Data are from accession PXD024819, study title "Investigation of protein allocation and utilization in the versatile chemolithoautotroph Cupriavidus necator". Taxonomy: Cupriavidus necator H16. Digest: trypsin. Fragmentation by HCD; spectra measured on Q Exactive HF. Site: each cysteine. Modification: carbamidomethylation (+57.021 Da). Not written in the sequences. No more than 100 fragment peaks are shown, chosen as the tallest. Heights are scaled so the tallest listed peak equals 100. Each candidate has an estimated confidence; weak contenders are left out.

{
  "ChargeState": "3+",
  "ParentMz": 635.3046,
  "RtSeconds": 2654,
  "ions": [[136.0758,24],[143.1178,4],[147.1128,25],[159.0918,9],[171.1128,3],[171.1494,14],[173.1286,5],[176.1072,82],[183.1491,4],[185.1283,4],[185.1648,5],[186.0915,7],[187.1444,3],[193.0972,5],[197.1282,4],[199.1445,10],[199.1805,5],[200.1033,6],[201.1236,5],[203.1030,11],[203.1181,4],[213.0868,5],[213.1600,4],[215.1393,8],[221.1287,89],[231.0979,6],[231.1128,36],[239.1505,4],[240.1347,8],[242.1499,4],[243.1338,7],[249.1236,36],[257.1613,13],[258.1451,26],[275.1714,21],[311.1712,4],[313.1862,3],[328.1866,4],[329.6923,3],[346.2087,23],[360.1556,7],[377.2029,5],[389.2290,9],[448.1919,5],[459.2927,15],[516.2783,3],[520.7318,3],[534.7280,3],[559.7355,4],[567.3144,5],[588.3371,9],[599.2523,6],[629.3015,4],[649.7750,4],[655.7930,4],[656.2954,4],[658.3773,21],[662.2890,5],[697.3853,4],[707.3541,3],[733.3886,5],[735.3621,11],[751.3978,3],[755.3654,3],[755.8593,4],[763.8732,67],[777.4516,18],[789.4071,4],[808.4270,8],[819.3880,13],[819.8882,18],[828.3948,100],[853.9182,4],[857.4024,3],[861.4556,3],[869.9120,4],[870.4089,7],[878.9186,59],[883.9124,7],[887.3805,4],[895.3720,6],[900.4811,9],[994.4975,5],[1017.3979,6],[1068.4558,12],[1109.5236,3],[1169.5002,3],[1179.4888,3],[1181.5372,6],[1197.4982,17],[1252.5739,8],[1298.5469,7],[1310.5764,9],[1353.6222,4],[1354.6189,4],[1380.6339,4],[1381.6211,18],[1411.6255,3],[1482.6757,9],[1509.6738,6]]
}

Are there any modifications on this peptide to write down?
No modifications to list.

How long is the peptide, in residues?
The peptide has 16 residues.

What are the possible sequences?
{"FTEGGFRDWGYELAQK": 0.99}

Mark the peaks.
147.1128: y1, 275.1714: y2, 346.2087: y3, 459.2927: y4, 588.3371: y5, 751.3978: y6, 808.4270: y7, 994.4975: y8, 1109.5236: y9, 735.3621: y12^2+, 763.8732: y13^2+, 828.3948: y14^2+, 878.9186: y15^2+, 249.1236: b2, 257.1613: y2-H2O, 258.1451: y2-NH3, 733.3886: y6-H2O, 755.3654: y13-NH3^2+, 819.3880: y14-H2O^2+, 819.8882: y14-NH3^2+, 869.9120: y15-H2O^2+, 231.1128: b2-H2O, 360.1556: b3-H2O, 221.1287: a2, 629.3015: prec-H2O^3+, 185.1283: int. LA, 200.1033: int. AQ, 203.1030: int. TE-CO, 213.0868: int. TE-H2O, 215.1393: int. EL-CO, 231.0979: int. TE, 243.1338: int. EL, 313.1862: int. LAQ, 136.0758: Imm-Y, 159.0918: Imm-W, 870.4089: y15-H2O^2+ isotope
Likely interfering peptide: VVELYNATINQPALTEK (3+, m/z 635.01): 199.1445: b2, 328.1866: b3, 377.2029: y3, 658.3773: y6, 900.4811: y8